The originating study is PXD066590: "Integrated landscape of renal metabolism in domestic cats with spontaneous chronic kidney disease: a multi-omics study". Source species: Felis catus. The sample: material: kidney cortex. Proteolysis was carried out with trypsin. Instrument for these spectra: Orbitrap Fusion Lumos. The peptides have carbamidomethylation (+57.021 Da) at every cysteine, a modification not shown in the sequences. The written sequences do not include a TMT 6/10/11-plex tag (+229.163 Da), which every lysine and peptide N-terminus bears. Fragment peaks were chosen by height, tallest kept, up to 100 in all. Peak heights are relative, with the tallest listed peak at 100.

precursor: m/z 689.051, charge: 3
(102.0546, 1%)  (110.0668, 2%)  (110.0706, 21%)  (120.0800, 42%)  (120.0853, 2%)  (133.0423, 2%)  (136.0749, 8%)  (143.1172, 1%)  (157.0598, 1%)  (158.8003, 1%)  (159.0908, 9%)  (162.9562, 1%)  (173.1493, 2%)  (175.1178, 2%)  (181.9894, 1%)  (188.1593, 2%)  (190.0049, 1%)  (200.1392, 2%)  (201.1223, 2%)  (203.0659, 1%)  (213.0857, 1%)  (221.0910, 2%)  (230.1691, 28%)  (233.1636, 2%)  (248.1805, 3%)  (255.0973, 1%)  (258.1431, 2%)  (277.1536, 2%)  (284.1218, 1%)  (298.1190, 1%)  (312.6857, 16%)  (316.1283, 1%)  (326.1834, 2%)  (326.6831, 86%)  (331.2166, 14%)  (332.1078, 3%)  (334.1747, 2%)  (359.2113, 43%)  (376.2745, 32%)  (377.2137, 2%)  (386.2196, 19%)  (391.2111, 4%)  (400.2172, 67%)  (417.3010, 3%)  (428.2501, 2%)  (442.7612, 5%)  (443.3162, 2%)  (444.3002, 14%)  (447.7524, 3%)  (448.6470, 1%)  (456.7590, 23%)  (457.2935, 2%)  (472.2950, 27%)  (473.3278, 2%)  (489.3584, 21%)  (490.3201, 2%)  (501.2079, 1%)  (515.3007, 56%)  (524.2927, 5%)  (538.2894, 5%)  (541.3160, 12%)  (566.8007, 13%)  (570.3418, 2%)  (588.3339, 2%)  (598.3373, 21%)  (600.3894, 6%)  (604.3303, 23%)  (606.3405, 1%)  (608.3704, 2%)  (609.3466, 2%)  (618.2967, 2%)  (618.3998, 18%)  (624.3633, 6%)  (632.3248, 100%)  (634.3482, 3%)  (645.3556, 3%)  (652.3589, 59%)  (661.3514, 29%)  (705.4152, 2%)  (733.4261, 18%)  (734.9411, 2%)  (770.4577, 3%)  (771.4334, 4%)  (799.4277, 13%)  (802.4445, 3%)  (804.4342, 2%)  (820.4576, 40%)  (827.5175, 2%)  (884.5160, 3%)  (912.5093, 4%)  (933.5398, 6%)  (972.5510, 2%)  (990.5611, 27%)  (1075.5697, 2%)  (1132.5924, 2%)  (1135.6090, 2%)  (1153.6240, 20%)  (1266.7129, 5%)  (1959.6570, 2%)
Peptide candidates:
  GLDHFLYGLSDELK, 99%
Mods: only the fixed ones | Explained intensity: 62% | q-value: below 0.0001 | Protein: Pitrilysin metalloproteinase 1 (PITRM1, A0ABI7Z466) | Species: Felis catus | Order not shown by the fragments: G1-D3
Fragment matches: 376.2745: y1, 489.3584: y2, 618.3998: y3, 733.4261: y4, 820.4576: y5, 933.5398: y6, 990.5611: y7, 1153.6240: y8, 1266.7129: y9, 515.3007: b3, 652.3589: b4, 326.6831: b4 2+, 799.4277: b5, 400.2172: b5 2+, 912.5093: b6, 456.7590: b6 2+, 1075.5697: b7, 538.2894: b7 2+, 1132.5924: b8, 566.8007: b8 2+, 600.3894: y3-H2O, 802.4445: y5-H2O, 972.5510: y7-H2O, 1135.6090: y8-H2O, 634.3482: b4-H2O, 391.2111: b5-H2O 2+, 447.7524: b6-H2O 2+, 624.3633: a4, 771.4334: a5, 884.5160: a6, 201.1223: int LS, 203.0659: int SD, 221.0910: int YG, 258.1431: int GLS, 277.1536: int LY, 332.1078: int SDE, 334.1747: int LYG, 102.0546: E immonium, 110.0706: H immonium, 120.0800: F immonium, 136.0749: Y immonium, 230.1691: whole tag